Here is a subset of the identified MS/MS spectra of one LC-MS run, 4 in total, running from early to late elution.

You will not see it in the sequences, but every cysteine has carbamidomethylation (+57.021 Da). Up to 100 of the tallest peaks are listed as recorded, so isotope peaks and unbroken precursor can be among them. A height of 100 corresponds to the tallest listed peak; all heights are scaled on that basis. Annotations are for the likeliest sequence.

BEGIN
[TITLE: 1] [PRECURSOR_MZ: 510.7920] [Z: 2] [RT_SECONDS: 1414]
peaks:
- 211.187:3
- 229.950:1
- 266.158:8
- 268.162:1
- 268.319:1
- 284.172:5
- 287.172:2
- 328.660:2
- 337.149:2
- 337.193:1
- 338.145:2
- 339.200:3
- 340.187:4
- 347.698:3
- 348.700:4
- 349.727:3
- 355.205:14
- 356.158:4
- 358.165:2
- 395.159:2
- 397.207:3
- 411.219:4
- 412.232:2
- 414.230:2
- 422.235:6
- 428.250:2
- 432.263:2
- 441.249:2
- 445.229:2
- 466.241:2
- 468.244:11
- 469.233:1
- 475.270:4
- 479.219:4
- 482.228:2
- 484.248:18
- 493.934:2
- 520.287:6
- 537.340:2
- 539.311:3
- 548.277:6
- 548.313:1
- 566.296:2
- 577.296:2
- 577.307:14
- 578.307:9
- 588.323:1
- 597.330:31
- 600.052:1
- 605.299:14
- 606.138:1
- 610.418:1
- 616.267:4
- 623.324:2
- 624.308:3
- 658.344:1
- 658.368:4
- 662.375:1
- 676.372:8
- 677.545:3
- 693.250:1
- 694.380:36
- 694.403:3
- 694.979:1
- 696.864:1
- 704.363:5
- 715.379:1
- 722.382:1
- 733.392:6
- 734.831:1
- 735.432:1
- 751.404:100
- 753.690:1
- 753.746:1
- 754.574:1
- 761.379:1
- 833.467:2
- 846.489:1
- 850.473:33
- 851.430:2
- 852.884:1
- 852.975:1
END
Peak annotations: [(284.172, "y2+ +HK"), (355.205, "y3+ +A"), (484.248, "y4+ +E"), (597.330, "y5+ +L"), (694.380, "y6+ +P"), (347.698, "y6++"), (751.404, "y7+ +G"), (850.473, "y8+ +V"), (537.340, "b6+"), (266.158, "y2-H2O+"), (466.241, "y4-H2O+"), (676.372, "y6-H2O+"), (733.392, "y7-H2O+"), (833.467, "y8-NH3+"), (268.162, "int(GPL)"), (338.145, "int(EAH)"), (340.187, "int(PLE)"), (397.207, "int(GPLE)"), (411.219, "int(PLEA)"), (548.277, "int(PLEAH)")]
Peptide call: GLVGPLEAHK
Confidence: confident
Chemical formula: C46H77N13O13
Share of listed intensity explained: 63%
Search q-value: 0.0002

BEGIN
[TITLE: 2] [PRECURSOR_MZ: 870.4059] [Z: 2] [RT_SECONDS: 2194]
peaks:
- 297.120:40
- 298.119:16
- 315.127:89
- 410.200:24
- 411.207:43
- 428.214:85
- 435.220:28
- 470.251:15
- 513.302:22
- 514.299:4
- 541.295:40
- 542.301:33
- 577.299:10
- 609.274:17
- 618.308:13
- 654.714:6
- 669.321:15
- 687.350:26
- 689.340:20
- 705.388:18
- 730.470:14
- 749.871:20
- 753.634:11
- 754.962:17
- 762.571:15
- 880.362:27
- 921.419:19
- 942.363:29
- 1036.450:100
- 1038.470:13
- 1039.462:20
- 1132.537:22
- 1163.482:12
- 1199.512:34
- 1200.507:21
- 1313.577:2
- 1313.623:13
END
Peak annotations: [(435.220, "y4+"), (609.274, "y6+ +SS"), (921.419, "y9+ +PQS"), (1036.450, "y10+ +D"), (1199.512, "y11+ +Y"), (315.127, "b3+ +ENA"), (428.214, "b4+ +L"), (541.295, "b5+ +L"), (297.120, "b3-H2O+"), (410.200, "b4-H2O+"), (513.302, "a5+"), (1200.507, "y11+ isotope")]
Peptide call: ENALLYDPQSSSSSNK
Confidence: fairly confident
Chemical formula: C72H114N20O30
Share of listed intensity explained: 54%
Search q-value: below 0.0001

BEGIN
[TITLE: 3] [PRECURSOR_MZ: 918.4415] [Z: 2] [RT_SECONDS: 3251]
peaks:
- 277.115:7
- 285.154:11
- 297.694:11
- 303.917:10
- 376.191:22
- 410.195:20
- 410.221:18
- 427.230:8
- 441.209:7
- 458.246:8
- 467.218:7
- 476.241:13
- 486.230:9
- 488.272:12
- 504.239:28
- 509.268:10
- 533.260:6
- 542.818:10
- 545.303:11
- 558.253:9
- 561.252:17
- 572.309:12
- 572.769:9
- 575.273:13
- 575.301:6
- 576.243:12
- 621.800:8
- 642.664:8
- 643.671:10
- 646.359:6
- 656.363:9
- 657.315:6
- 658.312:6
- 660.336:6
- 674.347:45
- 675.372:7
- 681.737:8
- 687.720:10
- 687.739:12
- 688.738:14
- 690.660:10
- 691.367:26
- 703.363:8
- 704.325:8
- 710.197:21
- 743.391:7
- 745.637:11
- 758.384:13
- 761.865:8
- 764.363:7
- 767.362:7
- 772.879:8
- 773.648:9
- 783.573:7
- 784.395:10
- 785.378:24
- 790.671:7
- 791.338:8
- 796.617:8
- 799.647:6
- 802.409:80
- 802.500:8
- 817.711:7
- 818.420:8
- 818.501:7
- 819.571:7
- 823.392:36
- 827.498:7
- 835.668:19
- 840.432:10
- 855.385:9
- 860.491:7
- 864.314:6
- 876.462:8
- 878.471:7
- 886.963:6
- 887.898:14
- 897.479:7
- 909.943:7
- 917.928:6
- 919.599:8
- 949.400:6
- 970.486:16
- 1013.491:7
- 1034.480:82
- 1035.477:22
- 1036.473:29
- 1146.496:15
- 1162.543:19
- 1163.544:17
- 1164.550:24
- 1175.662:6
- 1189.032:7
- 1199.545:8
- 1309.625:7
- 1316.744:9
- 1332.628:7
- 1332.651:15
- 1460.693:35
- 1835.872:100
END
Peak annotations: [(823.392, "y7+"), (1034.480, "y9+ +PN"), (1162.543, "y10+ +Q"), (1332.651, "y12+ +GL"), (1460.693, "y13+ +Q"), (277.115, "b2+ +FE"), (376.191, "b3+ +V"), (504.239, "b4+ +Q"), (674.347, "b6+ +GL"), (802.409, "b7+ +Q"), (1013.491, "b9+ +PN"), (1199.545, "b11+ +GE"), (970.486, "y9-CH4SO+"), (572.769, "y10-H2O++"), (658.312, "y12-NH3++"), (486.230, "b4-H2O+"), (657.315, "b6-NH3+"), (784.395, "b7-H2O+"), (785.378, "b7-NH3+"), (646.359, "a6+"), (909.943, "parent-NH3++"), (1835.872, "parent+"), (285.154, "int(VQG)"), (427.230, "int(QGLQ)"), (1035.477, "y9+ isotope"), (1163.544, "y10+ isotope"), (1164.550, "y10+ 2nd isotope")]
Peptide call: FEVQGLQPNGEEM(+15.99)TLK
Confidence: fairly confident
Chemical formula: C79H126N20O28S
Share of listed intensity explained: 48%
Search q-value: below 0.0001

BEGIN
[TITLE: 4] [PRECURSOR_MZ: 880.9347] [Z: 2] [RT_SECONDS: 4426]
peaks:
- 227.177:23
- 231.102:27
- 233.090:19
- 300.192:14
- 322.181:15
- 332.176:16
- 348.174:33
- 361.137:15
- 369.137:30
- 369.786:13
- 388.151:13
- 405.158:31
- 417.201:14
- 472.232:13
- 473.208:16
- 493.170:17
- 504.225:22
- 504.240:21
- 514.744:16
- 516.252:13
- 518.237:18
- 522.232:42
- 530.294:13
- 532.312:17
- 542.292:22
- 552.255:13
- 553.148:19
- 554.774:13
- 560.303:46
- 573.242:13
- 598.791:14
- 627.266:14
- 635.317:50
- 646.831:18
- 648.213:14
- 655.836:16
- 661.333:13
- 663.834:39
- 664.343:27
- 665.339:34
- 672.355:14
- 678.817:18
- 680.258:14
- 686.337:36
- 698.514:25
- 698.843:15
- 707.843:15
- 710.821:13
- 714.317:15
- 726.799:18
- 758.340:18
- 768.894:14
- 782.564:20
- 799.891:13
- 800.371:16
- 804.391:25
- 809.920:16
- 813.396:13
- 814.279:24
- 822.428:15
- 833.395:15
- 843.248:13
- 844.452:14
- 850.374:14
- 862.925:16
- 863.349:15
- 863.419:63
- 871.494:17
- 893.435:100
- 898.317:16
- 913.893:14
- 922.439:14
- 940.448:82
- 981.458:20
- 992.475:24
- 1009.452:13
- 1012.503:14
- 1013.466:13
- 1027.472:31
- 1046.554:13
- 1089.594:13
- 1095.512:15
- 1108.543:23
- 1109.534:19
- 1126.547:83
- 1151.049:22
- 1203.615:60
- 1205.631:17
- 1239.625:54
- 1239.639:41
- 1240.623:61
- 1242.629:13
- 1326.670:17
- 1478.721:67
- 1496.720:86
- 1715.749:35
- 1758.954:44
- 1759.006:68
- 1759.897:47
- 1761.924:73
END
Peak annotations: [(348.174, "y3+ +TEV"), (522.232, "y5+ +SS"), (635.317, "y6+ +I"), (940.448, "b8+"), (1027.472, "b9+ +S"), (1126.547, "b10+ +V"), (1239.639, "b11+ +I"), (1326.670, "b12+ +S"), (663.834, "b12++"), (417.201, "y4-H2O+"), (504.225, "y5-H2O+"), (922.439, "b8-H2O+"), (1009.452, "b9-H2O+"), (1108.543, "b10-H2O+"), (554.774, "b10-H2O++"), (698.843, "b13-NH3++"), (1496.720, "b14-H2O+"), (813.396, "b15-H2O++"), (300.192, "int(SVI)"), (405.158, "int(SSTE)")]
Peptide call: LNEHGIEFSVISSTEV
Confidence: fairly confident
Chemical formula: C77H121N19O28
Share of listed intensity explained: 26%
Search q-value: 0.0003

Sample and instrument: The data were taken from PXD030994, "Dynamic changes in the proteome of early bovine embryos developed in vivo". Organism of origin: Bos taurus. The sample was digested using trypsin. Instrument = timsTOF Pro.